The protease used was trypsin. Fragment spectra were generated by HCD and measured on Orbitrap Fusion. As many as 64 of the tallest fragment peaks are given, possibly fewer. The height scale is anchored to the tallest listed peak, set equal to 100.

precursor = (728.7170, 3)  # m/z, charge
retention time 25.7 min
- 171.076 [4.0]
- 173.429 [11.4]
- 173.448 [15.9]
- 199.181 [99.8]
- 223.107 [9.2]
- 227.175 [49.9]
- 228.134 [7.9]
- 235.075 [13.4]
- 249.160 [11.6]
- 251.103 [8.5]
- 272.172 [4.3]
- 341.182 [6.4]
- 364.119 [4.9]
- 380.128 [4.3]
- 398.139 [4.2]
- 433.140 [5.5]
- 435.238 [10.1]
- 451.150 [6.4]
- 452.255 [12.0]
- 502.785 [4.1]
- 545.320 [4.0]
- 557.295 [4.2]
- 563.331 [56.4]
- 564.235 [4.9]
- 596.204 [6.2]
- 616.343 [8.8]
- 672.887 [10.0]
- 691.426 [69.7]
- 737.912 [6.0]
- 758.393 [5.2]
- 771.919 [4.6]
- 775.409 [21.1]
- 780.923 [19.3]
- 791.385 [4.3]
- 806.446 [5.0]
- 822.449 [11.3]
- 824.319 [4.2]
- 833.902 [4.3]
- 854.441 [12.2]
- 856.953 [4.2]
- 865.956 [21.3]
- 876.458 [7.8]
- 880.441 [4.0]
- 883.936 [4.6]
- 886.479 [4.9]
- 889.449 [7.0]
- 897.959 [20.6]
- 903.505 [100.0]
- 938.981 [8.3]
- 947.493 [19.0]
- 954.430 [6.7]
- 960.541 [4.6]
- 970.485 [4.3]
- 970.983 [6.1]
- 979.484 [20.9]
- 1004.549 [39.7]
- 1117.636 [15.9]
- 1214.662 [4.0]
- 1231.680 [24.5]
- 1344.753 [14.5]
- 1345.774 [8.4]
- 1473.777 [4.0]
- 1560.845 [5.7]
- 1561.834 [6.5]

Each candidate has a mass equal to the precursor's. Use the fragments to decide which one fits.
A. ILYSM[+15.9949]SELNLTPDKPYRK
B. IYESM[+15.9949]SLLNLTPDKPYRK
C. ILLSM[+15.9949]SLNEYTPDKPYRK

Best fit: A

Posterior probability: 0.99
Fragment matches:
a2+ 199.181
internal YS-CO 223.107
b2+ 227.175
internal LN 228.134
internal SM[+15.9949] 235.075
internal YS 251.103
internal PDK 341.182
internal M[+15.9949]SE 364.119
internal YSM[+15.9949]-H2O 380.128
internal YSM[+15.9949] 398.139
internal SM[+15.9949]SE 451.150
y7++ 452.255
y8++ 502.785
y4-H2O+ 545.320
y4+ 563.331
y10++ 616.343
y11++ 672.887
y5+ 691.426
y13-H2O++ 771.919
y13++ 780.923
y6+ 806.446
y14++ 854.441
y15-CH4SO++ 865.956
y7-NH3+ 886.479
y15-NH3++ 889.449
y15++ 897.959
y7+ 903.505
y16-CH4SO++ 947.493
y16-H2O++ 970.485
y16-NH3++ 970.983
y16++ 979.484
y8+ 1004.549
y9+ 1117.636
y10-NH3+ 1214.662
y10+ 1231.680
y11+ 1344.753
y13+ 1560.845